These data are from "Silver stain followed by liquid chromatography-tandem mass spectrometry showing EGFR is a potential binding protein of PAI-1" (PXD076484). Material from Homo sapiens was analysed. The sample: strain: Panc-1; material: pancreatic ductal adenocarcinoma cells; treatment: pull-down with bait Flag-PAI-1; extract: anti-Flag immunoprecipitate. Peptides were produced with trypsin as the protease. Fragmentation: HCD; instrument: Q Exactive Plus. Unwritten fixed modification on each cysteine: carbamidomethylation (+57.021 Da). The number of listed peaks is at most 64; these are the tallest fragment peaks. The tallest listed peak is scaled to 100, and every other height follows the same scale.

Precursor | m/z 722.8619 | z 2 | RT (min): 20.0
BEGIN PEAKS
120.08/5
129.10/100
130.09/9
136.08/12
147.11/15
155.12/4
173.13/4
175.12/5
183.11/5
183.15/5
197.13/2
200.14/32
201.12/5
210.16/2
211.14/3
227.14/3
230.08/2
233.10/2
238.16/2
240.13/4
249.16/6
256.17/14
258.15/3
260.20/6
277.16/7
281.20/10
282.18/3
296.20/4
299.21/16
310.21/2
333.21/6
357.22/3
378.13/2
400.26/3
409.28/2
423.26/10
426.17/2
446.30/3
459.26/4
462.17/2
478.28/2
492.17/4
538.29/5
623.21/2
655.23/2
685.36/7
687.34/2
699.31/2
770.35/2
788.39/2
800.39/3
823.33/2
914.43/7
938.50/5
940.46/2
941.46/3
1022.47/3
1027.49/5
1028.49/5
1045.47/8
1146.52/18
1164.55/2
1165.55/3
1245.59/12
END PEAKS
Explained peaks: y1+ +K at 147.11, y2+ +L at 260.20, y3+ +Y at 423.26, y4+ +D at 538.29, y5+ +F at 685.36, y6+ +D at 800.39, y7+ +N at 914.43, y8+ +M at 1045.47, y9+ +T at 1146.52, y10+ +V at 1245.59, y11++ +K at 687.34, b2+ +AK at 200.14, b3+ +V at 299.21, b4+ +T at 400.26, b9+ at 1022.47, y1-H2O+ at 129.10, y1-NH3+ at 130.09, b2-NH3+ at 183.11, b3-H2O+ at 281.20, b3-NH3+ at 282.18, internal ND at 230.08, internal TM at 233.10, internal YL-CO at 249.16, internal YL at 277.16, internal DFD at 378.13, internal FDY at 426.17, internal TMND at 462.17, internal NDFD at 492.17, immonium F at 120.08, immonium Y at 136.08
Shortlist:
1. AKVTMNDFDYLK (prob. 99%)
Error: +1.7 ppm
Bond coverage: 11 of 11
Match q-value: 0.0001
Protein: RAC-beta serine/threonine-protein kinase (AKT2, P31751)
Organism: Homo sapiens
Measured neutral mass: 1443.709 Da
Order not shown by the fragments: none
Apparently also in the isolation window: ISGASEKDIVHSGLAYTMER/3 at m/z 722.03, with y1+ at 175.12, b2+ at 201.12, b3+ at 258.15, y5+ at 699.31, y6+ at 770.35, y8+ at 940.46, y9+ at 1027.49, y10+ at 1164.55